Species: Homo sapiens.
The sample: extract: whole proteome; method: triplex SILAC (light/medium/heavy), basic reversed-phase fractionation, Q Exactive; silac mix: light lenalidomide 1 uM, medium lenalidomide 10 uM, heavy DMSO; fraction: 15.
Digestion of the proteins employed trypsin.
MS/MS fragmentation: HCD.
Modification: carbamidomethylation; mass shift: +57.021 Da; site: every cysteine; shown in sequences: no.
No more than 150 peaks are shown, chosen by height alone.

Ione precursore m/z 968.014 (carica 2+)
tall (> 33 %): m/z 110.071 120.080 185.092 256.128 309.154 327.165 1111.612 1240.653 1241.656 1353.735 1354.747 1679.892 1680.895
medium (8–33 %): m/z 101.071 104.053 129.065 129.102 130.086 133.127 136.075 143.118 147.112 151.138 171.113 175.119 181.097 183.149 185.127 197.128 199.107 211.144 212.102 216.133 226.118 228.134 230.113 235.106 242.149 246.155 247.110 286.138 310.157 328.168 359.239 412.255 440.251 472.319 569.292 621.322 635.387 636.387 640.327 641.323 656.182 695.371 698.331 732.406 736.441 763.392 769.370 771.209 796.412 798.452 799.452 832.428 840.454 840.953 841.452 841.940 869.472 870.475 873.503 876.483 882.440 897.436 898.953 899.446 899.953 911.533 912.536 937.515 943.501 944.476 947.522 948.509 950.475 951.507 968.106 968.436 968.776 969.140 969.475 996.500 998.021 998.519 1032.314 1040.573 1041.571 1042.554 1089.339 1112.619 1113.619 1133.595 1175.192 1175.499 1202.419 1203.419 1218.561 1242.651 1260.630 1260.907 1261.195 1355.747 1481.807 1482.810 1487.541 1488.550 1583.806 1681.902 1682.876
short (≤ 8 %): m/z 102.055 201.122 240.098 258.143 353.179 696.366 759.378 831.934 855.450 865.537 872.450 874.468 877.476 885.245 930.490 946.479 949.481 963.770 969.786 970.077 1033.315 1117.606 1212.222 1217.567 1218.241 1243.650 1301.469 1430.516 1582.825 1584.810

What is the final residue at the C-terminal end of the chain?
Arginine, written R.

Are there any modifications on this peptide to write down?
Yes, record acetylation on the N-terminus.

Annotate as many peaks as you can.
{"175.119": "y(1)", "246.155": "y(2)", "359.239": "y(3)", "472.319": "y(4)", "635.387": "y(5)", "798.452": "y(6)", "911.533": "y(7)", "1040.573": "y(8)", "1111.612": "y(9)", "1240.653": "y(10)", "1353.735": "y(11)", "1481.807": "y(12)", "1582.825": "y(13)", "1679.892": "y(14)", "840.454": "y(14)^2+", "185.092": "b(2)", "256.128": "b(3)", "353.179": "b(4)", "695.371": "b(7)", "732.406": "y(12)-H2O^2+", "831.934": "y(14)-NH3^2+", "228.134": "a(3)", "309.154": "internal PTQ-H2O", "327.165": "internal PTQ", "440.251": "internal PTQI", "569.292": "internal PTQIE", "640.327": "internal PTQIEA", "101.071": "imm(Q)", "102.055": "imm(E)", "136.075": "imm(Y)", "310.157": "internal PTQ-H2O iso1", "328.168": "internal PTQ iso1", "636.387": "y(5) iso1", "799.452": "y(6) iso1", "840.953": "y(14)^2+ iso1", "841.452": "y(14)^2+ iso2", "912.536": "y(7) iso1", "1041.571": "y(8) iso1", "1112.619": "y(9) iso1", "1113.619": "y(9) iso2", "1241.656": "y(10) iso1", "1242.651": "y(10) iso2", "1243.650": "y(10) iso3", "1354.747": "y(11) iso1", "1355.747": "y(11) iso2", "1482.810": "y(12) iso1", "1680.895": "y(14) iso1", "1681.902": "y(14) iso2"}

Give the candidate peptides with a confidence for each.
[Acetyl]-AAAPTQIEAELYYLIAR
Match confidence: 0.99

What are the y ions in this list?
y1, y2, y3, y4, y5, y6, y7, y8, y9, y10, y11, y12, y13 and y14.

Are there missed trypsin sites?
It has none.